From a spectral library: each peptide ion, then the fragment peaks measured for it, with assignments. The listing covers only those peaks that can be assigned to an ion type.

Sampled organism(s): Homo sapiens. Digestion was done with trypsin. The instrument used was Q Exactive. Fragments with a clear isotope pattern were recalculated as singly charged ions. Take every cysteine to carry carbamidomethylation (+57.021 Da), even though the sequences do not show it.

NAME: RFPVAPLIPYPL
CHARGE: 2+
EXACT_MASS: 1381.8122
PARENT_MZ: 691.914
120.080 / 10 (imm. F)
136.075 / 5 (imm. Y)
211.143 / 3 (y2-H2O)
229.153 / 100 (y2)
233.127 / 8 (internal PY-CO)
261.122 / 3 (internal PY)
392.215 / 3 (y3)
447.777 / 2 (b8^2+)
489.266 / 9 (y4)
571.332 / 7 (b5)
602.351 / 1 (y5)
668.384 / 2 (b6)
781.469 / 12 (b7)
866.556 / 43 (a8)
894.550 / 73 (b8)
991.601 / 2 (b9)
1126.671 / 38 (a10)
1154.664 / 48 (b10)
Confidence in the match: confident, 99%